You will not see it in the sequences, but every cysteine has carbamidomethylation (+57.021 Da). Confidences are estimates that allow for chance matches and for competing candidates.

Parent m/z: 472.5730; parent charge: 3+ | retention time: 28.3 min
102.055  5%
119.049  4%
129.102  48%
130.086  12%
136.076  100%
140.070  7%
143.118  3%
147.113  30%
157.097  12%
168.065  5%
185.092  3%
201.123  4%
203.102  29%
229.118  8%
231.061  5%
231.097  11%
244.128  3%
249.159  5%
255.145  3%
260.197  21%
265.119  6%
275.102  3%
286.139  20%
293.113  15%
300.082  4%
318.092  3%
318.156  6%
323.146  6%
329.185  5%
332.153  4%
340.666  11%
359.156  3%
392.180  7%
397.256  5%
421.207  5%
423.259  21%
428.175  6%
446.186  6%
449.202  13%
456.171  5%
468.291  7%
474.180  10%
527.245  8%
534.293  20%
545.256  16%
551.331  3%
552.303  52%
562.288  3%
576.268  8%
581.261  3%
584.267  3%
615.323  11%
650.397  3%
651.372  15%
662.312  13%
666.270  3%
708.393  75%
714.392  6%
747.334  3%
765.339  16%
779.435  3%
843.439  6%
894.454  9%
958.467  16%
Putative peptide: VKDDSYGVEYIK
Est. probability: 99%
Matched intensity: 71%
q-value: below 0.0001
Organism: Sordaria macrospora
Precursor neutral mass: 1414.697 Da
Peak assignments: 147.113 y1, 260.197 y2, 423.259 y3, 552.303 y4, 651.372 y5, 708.393 y6, 545.256 b5, 765.339 b7, 129.102 y1-H2O, 130.086 y1-NH3, 534.293 y4-H2O, 527.245 b5-H2O, 747.334 b7-H2O, 157.097 internal-GV, 201.123 internal-VE-CO, 229.118 internal-VE, 231.061 internal-DD, 244.128 internal-KD, 265.119 internal-EY-CO, 275.102 internal-EY-H2O, 286.139 internal-GVE, 293.113 internal-EY, 300.082 internal-DDS-H2O, 318.092 internal-DDS, 359.156 internal-KDD, 392.180 internal-VEY, 446.186 internal-KDDS, 449.202 internal-YGVE, 102.055 E immonium, 136.076 Y immonium
Likely co-fragmented peptide: TEGGIDEVM(ox)AHIK [z=3] - 231.097 b2, 397.256 y3, 468.291 y4, 615.323 y5, 714.392 y6, 843.439 y7, 958.467 y8

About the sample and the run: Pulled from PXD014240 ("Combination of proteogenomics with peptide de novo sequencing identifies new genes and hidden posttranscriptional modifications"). Taxon: Sordaria macrospora. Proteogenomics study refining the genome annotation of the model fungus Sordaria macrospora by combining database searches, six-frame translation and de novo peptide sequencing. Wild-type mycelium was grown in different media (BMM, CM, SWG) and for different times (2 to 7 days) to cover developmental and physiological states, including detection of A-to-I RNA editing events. Experimental condition: strain: R19027 (wild type); genotype: wild type; genome: PRJNA391581; material: mycelium; time: 7 days; medium: BMM liquid medium; method: trypsin digestion, pH 8. Digestion of the proteins employed trypsin.